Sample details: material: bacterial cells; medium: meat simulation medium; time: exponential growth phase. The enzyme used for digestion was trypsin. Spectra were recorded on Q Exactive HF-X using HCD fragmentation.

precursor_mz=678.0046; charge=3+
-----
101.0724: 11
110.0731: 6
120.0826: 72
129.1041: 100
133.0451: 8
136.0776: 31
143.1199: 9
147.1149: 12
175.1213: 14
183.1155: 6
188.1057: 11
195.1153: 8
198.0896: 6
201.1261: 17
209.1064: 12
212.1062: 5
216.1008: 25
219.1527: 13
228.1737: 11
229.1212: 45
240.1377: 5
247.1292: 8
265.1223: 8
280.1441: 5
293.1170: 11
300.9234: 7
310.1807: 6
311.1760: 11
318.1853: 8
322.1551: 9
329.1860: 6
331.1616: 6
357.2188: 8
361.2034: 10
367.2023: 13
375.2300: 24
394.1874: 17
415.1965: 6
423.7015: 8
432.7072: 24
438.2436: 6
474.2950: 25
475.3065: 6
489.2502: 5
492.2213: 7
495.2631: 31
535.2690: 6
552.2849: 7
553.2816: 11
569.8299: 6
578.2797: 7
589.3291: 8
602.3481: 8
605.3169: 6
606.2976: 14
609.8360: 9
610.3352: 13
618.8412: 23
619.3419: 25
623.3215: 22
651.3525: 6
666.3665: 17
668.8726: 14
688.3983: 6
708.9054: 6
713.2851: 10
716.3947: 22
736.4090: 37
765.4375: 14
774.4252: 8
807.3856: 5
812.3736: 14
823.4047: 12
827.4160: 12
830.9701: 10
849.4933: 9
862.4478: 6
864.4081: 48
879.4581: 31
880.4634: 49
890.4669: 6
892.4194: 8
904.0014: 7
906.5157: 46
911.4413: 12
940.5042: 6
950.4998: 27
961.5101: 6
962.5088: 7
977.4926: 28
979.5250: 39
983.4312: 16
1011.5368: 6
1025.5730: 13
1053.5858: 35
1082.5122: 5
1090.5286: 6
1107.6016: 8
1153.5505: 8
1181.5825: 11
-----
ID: DITGHGLEC[Carbamidomethyl]VAYNQLWR
Assignment confidence: 0.99
PTMs: carbamidomethylation on C9; Monoisotopic mass: 2030.9632 Da; Intensity explained: 20%; Backbone bonds with an ion: 10 of 16; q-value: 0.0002; Protein: Cadmium-translocating P-type ATPase (cadA, A0A7Z8G4N3); Position in protein: 384-400; Protein's organism: Carnobacterium divergens; Order not fixed by the main ion series: D1-I2, T3-E8
Assigned peaks: Imm-Q = 101.0724, Imm-H = 110.0731, Imm-C(cam) = 133.0451, Imm-Y = 136.0776, y1 = 175.1213, a2 = 201.1261, b2 = 229.1212, y2 = 361.2034, y3 = 474.2950, b9++ = 492.2213, y4 = 602.3481, y5 = 716.3947, b8 = 823.4047, y6 = 879.4581, y7 = 950.4998, b9 = 983.4312, b10 = 1082.5122, b11 = 1153.5505
Apparently also in the isolation window: AHANPSTQGLFGIIQGAGYK, 3+, precursor 677.36. Ions: y1 = 147.1149, b2 = 209.1064, b3 = 280.1441, y2 = 310.1807, y3 = 367.2023, b4 = 394.1874, y4 = 438.2436, y5 = 495.2631, b6 = 578.2797, y6 = 623.3215, y7 = 736.4090, b8 = 807.3856, y8 = 849.4933, b9 = 864.4081, y9 = 906.5157, b10 = 977.4926, y10 = 1053.5858, b12 = 1181.5825